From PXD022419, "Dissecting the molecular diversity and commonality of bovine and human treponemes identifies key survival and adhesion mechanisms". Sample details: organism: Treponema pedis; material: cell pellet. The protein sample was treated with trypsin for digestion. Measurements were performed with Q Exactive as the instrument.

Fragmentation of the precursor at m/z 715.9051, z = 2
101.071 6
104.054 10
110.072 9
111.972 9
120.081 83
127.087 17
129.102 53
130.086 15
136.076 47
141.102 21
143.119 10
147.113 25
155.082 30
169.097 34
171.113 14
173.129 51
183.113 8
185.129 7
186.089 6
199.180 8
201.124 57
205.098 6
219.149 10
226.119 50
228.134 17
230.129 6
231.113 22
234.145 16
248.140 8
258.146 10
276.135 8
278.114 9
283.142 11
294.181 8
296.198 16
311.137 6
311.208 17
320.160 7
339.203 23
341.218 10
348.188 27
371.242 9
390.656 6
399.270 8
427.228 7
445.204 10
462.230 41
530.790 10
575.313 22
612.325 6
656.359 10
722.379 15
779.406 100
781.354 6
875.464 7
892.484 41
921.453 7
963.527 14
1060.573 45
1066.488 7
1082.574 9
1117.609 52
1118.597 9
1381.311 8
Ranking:
#1 ISIGPALGFLNSNK 0.99
Formula: C65H107N17O19 | Cleavages seen: 11 of 13 | Observed mass: 1429.796 Da
What each peak is:
101.071 6 none
104.054 10 none
110.072 9 none
111.972 9 none
120.081 83 imm(F)
127.087 17 GP-CO internal
129.102 53 y1-H2O
130.086 15 y1-NH3
136.076 47 none
141.102 21 PA-CO internal
143.119 10 IG-CO internal
147.113 25 y1
155.082 30 GP internal
169.097 34 PA internal
171.113 14 IG internal
173.129 51 a2
183.113 8 b2-H2O
185.129 7 AL internal
186.089 6 none
199.180 8 none
201.124 57 b2
205.098 6 GF internal
219.149 10 none
226.119 50 GPA internal
228.134 17 LN internal
230.129 6 none
231.113 22 none
234.145 16 none
248.140 8 none
258.146 10 SIG internal
276.135 8 none
278.114 9 none
283.142 11 none
294.181 8 none
296.198 16 b3-H2O
311.137 6 none
311.208 17 none
320.160 7 none
339.203 23 IGPA internal
341.218 10 none
348.188 27 y3
371.242 9 none
390.656 6 none
399.270 8 none
427.228 7 none
445.204 10 y4-NH3
462.230 41 y4
530.790 10 y10++
575.313 22 y5
612.325 6 none
656.359 10 none
722.379 15 y6
779.406 100 y7
781.354 6 none
875.464 7 y8-NH3
892.484 41 y8
921.453 7 none
963.527 14 y9
1060.573 45 y10
1066.488 7 none
1082.574 9 none
1117.609 52 y11
1118.597 9 none
1381.311 8 none